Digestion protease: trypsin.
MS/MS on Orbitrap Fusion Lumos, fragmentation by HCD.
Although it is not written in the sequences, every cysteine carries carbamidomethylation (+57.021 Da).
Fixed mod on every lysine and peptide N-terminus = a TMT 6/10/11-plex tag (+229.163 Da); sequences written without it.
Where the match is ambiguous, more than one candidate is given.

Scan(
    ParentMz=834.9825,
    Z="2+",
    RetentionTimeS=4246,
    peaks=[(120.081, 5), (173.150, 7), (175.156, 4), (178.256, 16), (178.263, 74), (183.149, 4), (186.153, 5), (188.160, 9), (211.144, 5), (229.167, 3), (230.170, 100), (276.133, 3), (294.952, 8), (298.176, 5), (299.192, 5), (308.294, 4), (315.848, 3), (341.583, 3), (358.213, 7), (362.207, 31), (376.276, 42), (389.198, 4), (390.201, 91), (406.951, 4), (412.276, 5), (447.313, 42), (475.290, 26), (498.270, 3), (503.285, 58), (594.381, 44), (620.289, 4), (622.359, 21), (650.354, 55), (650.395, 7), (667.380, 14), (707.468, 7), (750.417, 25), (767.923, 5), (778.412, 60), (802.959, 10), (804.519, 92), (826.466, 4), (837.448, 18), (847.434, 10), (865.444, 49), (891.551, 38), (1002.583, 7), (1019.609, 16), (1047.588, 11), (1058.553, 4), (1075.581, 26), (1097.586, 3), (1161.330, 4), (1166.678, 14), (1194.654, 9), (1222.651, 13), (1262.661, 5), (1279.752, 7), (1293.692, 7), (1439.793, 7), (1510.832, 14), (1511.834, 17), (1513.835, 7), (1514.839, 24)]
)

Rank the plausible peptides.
{"CLFQSPLFAK": "99%"}

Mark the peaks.
* 230.170 = whole tag
* 804.519 = y5
* 390.201 = b1
* 778.412 = b4
* 503.285 = b2
* 650.354 = b3
* 865.444 = b5
* 594.381 = y3
* 376.276 = y1
* 447.313 = y2
* 891.551 = y6
* 362.207 = a1
* 1075.581 = b7
* 475.290 = a2
* 750.417 = a4
* 622.359 = a3
* 837.448 = a5
* 1019.609 = y7
* 1166.678 = y8
* 1222.651 = b8
* 1047.588 = a7
* 847.434 = b5-H2O
* 1194.654 = a8
* 1279.752 = y9
* 358.213 = internal PLF
* 1002.583 = y7-NH3
* 1293.692 = b9
* 707.468 = y4
* 211.144 = internal PL
* 120.081 = Imm-F
* 298.176 = internal SPL
* 1058.553 = b7-NH3
* 826.466 = parent-NH3²⁺
* 183.149 = internal PL-CO
* 276.133 = internal FQ

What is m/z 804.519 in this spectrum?
m/z 804.519 is due to y5, that is, the last 5 residues (PLFAK), charge 1+.